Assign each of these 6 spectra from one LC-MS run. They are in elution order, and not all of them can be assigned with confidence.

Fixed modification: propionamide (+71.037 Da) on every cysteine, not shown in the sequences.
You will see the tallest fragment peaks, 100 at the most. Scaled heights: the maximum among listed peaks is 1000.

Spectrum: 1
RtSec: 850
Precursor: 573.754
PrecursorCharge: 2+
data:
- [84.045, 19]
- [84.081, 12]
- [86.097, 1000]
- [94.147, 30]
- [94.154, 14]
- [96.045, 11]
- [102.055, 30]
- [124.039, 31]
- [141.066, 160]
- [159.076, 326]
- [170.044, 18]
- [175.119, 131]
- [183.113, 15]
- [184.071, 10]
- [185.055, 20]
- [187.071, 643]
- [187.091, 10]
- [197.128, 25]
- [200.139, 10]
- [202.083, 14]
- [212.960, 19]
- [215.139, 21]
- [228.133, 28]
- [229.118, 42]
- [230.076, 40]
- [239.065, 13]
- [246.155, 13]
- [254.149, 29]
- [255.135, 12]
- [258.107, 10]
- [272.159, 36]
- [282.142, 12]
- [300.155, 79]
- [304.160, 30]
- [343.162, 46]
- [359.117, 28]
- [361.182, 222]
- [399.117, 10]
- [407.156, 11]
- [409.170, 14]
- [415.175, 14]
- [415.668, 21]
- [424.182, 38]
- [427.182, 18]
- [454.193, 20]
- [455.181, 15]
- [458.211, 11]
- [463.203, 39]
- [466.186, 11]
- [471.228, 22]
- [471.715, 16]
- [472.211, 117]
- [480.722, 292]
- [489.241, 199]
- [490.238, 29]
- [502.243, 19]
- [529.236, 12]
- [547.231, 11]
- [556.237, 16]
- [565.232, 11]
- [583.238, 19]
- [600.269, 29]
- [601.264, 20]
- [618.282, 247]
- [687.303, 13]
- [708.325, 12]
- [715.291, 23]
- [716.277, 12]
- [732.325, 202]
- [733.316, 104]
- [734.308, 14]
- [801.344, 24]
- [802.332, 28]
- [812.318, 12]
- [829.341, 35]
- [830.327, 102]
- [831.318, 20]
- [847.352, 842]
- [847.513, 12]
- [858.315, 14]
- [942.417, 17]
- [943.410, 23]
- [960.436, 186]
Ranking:
#1 GELN(deam)NEQGER	70%
#2 GELNN(deam)EQGER	30%
Same sequence; the site is what is uncertain.
Species: Bos taurus
Fragment ions for the leading candidate:
mz,ion
84.05,immonium E-H2O
86.10,immonium L/I
102.06,immonium E
159.08,a2
175.12,y1
187.07,b2
202.08,N(deam)N-CO internal
229.12,LN(deam) internal
230.08,N(deam)N internal
258.11,EQ internal
272.16,a3
282.14,b3-H2O
300.16,b3
304.16,y2
343.16,LN(deam)N internal
359.12,N(deam)NE internal
361.18,y3
415.67,y7-NH3++
424.18,y7++
471.23,y4-H2O
471.72,y8-H2O++
472.21,y4-NH3
480.72,y8++
489.24,y4
600.27,y5-H2O
618.28,y5
732.33,y6
829.34,y7-H2O
830.33,y7-NH3
847.35,y7
943.41,y8-NH3
960.44,y8

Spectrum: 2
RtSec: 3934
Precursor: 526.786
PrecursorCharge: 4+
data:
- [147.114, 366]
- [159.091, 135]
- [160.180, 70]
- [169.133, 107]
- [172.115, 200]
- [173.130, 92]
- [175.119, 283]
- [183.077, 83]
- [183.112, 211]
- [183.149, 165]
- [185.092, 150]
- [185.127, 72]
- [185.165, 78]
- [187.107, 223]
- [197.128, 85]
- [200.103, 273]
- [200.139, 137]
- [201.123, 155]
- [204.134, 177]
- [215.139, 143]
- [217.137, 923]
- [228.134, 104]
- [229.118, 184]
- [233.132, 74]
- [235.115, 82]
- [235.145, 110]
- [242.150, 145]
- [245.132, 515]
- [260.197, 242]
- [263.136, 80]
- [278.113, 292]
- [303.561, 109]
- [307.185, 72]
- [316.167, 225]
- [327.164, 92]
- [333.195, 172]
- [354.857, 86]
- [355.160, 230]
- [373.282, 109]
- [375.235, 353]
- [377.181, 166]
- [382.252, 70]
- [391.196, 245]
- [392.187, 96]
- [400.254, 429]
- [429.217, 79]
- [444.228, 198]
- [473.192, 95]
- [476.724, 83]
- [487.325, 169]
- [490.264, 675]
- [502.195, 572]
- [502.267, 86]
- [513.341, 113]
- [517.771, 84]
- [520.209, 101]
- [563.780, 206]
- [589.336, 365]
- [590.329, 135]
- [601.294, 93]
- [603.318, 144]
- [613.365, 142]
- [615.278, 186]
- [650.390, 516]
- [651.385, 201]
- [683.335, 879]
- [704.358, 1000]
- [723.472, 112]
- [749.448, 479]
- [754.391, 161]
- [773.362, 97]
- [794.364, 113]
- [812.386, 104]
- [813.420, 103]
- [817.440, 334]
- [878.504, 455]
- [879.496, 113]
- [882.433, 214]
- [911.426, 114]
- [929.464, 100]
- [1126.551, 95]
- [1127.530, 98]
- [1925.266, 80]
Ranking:
#1 MLAQPLKDNDVEVYNIIK picked at isotope +1	99%
Chemical formula: C94H155N23O29S; Calculated mass: 2102.1082 Da; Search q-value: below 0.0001; Species: Bos taurus; Order not shown by the fragments: M1-L2, P5-D10
Fragment ions:
mz,ion
147.11,y1
217.14,a2
245.13,b2
260.20,y2
316.17,b3
373.28,y3
375.24,y6++
377.18,VYN internal
391.20,YNI internal
444.23,b4
487.33,y4
490.26,VYNI internal
563.78,b10++
650.39,y5
683.34,PLKDND internal
749.45,y6
878.50,y7
1126.55,b10

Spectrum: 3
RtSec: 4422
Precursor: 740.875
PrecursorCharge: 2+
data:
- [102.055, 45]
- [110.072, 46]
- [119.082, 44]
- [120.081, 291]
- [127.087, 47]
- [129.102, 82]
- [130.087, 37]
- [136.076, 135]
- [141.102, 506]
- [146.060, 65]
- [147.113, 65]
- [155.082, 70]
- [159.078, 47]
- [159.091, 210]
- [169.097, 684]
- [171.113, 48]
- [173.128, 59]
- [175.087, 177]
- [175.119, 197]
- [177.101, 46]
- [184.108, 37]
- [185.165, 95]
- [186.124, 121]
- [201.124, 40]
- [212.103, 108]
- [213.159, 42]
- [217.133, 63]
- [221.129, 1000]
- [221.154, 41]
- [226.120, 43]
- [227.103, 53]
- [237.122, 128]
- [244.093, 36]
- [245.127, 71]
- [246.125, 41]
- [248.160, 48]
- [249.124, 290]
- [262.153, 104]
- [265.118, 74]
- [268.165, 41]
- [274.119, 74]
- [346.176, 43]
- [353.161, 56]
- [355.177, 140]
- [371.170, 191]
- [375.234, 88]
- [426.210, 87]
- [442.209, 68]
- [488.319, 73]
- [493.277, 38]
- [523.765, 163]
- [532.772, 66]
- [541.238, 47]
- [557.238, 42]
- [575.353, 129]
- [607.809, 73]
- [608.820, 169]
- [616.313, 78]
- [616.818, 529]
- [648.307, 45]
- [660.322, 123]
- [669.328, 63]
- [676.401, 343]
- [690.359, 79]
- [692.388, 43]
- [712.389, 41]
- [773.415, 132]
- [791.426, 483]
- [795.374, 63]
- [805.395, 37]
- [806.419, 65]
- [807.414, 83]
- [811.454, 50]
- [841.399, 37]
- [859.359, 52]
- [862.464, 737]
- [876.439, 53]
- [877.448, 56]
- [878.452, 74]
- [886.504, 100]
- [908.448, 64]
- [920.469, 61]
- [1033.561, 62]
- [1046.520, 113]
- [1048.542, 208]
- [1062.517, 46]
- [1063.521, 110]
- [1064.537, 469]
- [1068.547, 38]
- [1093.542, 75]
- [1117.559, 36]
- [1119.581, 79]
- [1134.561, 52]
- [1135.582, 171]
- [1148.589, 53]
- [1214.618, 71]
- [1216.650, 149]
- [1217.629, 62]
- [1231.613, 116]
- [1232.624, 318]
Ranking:
#1 TFPAW(ox)ADTSILSR	75%
#2 another sequence or form	25%
Fragment ions:
mz,ion
120.08,immonium F
141.10,PA-CO internal
159.09,immonium W
169.10,PA internal
173.13,SI-CO internal
175.12,y1
201.12,SI internal
221.13,a2
245.13,y2-NH3
246.13,AW(ox)-CO internal
249.12,b2
262.15,y2
274.12,AW(ox) internal
346.18,b3
371.17,PAW(ox) internal
375.23,y3
442.21,PAW(ox)A internal
488.32,y4
523.77,y9-H2O++
532.77,y9++
557.24,PAW(ox)AD internal
575.35,y5
607.81,y11-H2O++
616.82,y11++
676.40,y6
690.36,y12++
773.42,y7-H2O
791.43,y7
862.46,y8
1046.52,y9-H2O
1064.54,y9
1117.56,y10-H2O
1135.58,y10
1214.62,y11-H2O
1232.62,y11

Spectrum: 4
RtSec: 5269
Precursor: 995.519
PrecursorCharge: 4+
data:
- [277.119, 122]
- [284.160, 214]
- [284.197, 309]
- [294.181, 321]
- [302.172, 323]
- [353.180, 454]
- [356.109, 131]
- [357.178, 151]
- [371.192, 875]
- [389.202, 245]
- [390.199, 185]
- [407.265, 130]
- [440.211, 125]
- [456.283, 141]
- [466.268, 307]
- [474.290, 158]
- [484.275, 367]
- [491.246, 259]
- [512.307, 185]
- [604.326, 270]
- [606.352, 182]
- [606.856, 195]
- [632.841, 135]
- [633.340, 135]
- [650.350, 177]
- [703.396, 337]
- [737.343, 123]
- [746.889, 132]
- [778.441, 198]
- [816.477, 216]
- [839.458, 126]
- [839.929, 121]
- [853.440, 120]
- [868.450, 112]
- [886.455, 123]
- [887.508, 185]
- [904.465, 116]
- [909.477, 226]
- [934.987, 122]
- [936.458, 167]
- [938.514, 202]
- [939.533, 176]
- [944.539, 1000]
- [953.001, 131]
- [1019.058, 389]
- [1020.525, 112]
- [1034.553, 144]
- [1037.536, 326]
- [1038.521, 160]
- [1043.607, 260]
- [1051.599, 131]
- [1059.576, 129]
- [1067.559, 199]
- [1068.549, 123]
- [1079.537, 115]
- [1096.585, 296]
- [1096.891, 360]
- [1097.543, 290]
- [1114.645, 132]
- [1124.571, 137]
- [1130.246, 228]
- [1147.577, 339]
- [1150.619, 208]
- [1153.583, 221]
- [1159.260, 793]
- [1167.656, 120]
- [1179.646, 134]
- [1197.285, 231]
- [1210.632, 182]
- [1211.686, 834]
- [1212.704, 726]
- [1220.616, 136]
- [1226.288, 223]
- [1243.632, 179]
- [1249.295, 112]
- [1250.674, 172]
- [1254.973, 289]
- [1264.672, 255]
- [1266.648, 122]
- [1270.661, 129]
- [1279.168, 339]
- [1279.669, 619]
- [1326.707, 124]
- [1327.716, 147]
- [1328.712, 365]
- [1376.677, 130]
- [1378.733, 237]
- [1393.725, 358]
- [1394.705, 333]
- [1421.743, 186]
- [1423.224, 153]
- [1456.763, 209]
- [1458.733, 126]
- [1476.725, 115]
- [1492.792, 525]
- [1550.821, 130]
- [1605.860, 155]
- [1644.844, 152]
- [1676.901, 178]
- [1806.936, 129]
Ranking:
#1 TLSSISTSTDAASVVHSTDLVVEAIVENLQMKNELFK picked at isotope +2	99%
Chemical formula: C172H286N44O61S; Calculated mass: 3976.0351 Da; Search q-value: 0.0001; Species: Bos taurus; Order not shown by the fragments: T1-L2, T9-A12, S13-V14, S17-V21, V22-E23, N33-E34, F36-K37
Fragment ions:
mz,ion
284.16,b3-H2O
284.20,AIV internal
294.18,y2
302.17,b3
357.18,ENL internal
371.19,b4-H2O
389.20,b4
390.20,ELF internal
407.27,y3
484.28,b5-H2O
632.84,y10++
633.34,y10++ 13C
650.35,y5
746.89,y12++
778.44,y6
909.48,y7
953.00,y16++
1020.53,y8-NH3
1037.54,y8
1067.56,y29+++
1096.59,y30+++
1130.25,y31+++
1150.62,y9
1159.26,y32+++
1210.63,y21++
1254.97,y35+++
1264.67,y10
1270.66,y22-NH3++
1279.17,y22++
1279.67,y22++ 13C
1328.71,y23++
1376.68,y11-NH3
1393.73,y11
1421.74,y25++
1492.79,y12
1605.86,y13
1676.90,y14

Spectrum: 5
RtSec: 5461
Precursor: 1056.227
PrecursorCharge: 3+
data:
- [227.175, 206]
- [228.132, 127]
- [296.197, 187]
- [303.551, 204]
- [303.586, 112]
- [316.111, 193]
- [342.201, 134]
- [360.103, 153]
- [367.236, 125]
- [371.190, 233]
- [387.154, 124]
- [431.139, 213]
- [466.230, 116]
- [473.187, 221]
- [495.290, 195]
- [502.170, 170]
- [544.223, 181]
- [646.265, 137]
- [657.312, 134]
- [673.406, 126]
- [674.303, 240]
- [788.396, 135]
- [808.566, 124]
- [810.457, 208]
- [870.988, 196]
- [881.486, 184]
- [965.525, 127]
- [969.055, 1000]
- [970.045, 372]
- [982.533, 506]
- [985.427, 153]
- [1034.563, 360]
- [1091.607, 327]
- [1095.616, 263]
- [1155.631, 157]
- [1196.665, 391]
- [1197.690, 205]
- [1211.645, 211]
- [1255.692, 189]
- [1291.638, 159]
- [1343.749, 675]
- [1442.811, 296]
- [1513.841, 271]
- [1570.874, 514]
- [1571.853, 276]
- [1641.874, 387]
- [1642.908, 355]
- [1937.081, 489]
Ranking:
#1 ILDDEAAQELMPVVAGAVFTLTAHLSQAVR picked at isotope +1	99%
Chemical formula: C140H229N37O44S; Calculated mass: 3164.6540 Da; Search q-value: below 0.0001; Species: Bos taurus; Order not shown by the fragments: D4-A6, A7-Q8, E9-L10, P12-V13, V14-A15, L25-R30
Fragment ions:
mz,ion
227.18,b2
228.13,VAG internal
296.20,PVV internal
316.11,DEA internal
342.20,b3
360.10,DDE internal
371.19,QEL internal
431.14,DDEA internal
473.19,LDDE internal
495.29,PVVAGA internal
657.31,b6
673.41,y6
810.46,y7
870.99,y17++
881.49,y8
965.53,y9-NH3
969.06,y19++
982.53,y9
1034.56,y20++
1095.62,y10
1155.63,y22++
1196.67,y11
1343.75,y12
1442.81,y13
1513.84,y14
1570.87,y15
1937.08,y19

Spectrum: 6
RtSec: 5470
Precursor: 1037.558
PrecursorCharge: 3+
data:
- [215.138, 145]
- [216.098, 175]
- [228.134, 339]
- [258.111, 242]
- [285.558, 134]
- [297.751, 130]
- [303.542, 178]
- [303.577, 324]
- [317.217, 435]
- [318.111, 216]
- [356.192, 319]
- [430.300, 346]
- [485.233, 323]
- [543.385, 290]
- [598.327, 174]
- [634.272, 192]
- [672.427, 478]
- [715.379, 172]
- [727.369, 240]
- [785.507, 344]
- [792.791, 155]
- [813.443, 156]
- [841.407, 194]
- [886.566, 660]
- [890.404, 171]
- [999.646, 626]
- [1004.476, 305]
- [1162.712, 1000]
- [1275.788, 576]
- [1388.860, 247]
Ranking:
#1 NIQELENYAENTQSSLLYLTLEILGIK picked at isotope +1	85%
#2 NIQELENYAEN(deam)TQSSLLYLTLEILGIK	5%
A deamidated peptide is hard to tell from a heavier isotope of the unmodified one.
Chemical formula: C139H225N33O47; Calculated mass: 3108.6231 Da; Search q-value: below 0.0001; Species: Bos taurus; Order not shown by the fragments: N1-I2, A9-S15, G25-K27
Fragment ions for the leading candidate:
mz,ion
215.14,LT internal
216.10,NT internal
228.13,b2
317.22,y3
356.19,b3
430.30,y4
485.23,b4
543.39,y5
598.33,b5
672.43,y6
727.37,b6
785.51,y7
841.41,b7
886.57,y8
999.65,y9
1004.48,b8
1162.71,y10
1275.79,y11
1388.86,y12

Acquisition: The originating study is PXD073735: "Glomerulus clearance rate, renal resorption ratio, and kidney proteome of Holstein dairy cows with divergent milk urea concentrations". Material from Bos taurus was analysed. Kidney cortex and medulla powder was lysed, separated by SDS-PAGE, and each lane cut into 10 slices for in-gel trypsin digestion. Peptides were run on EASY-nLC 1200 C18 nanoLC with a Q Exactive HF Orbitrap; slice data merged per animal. Recorded for this sample: strain: German Holstein; material: kidney cortex and medulla; medium: total mixed ration, 15% crude protein. Proteins were digested with trypsin. Spectrometer: Q Exactive HF.